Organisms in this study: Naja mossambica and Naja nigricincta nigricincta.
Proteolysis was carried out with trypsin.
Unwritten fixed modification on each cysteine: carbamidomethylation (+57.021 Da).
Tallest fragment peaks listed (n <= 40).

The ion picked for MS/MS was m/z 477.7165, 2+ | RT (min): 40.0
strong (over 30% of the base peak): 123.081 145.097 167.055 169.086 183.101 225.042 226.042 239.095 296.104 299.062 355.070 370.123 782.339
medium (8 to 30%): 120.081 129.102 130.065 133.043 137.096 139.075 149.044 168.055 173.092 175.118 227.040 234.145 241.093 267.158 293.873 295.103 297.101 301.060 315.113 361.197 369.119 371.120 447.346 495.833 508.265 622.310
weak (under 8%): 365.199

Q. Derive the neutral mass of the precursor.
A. It is 953.418 Da, since (m/z − 1.00728) × 2 gives that value.

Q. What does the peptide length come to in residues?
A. Number of residues: 7.

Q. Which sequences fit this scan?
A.
1) TACNWFR	strong, 95%

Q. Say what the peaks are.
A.
175.118  y1
508.265  y3
622.310  y4
782.339  y5
173.092  b2
315.113  b3-H2O
145.097  a2
120.081  Imm-F
133.043  Imm-C(cam)